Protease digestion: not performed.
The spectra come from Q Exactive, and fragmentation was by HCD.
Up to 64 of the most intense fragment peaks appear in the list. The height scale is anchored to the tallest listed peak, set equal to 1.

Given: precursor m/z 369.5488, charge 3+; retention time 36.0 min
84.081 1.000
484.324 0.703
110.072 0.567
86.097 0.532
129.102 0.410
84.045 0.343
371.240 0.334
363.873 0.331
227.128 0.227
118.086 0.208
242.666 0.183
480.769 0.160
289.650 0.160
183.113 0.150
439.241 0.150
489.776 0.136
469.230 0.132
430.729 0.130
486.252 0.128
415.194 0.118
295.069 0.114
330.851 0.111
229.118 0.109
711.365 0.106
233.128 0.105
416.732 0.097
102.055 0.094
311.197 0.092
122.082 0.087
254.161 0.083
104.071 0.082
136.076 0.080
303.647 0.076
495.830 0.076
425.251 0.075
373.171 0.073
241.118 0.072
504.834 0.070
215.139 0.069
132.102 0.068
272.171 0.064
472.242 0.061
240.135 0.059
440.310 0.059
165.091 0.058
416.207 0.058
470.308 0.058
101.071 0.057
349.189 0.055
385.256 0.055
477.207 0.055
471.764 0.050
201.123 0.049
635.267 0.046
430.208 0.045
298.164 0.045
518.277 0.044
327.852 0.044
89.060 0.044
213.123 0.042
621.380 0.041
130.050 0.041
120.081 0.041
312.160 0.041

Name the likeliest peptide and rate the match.
KELDHPRIV
Conf.: 99%
Competing matches: -

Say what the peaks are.
118.086 y1+ | 484.324 y4+ | 242.666 y4++ | 621.380 y5+ | 311.197 y5++ | 425.251 y7++ | 489.776 y8++ | 486.252 b4+ | 312.160 b5++ | 416.732 y7-NH3++ | 480.769 y8-H2O++ | 240.135 b2-H2O+ | 241.118 b2-NH3+ | 469.230 b4-NH3+ | 303.647 b5-NH3++ | 363.873 p-NH3+++ | 201.123 internal-LD-CO | 229.118 internal-LD | 254.161 internal-PR | 84.045 imm(E-H2O) | 84.081 imm(K-NH3) | 86.097 imm(L/I) | 102.055 imm(E) | 110.072 imm(H)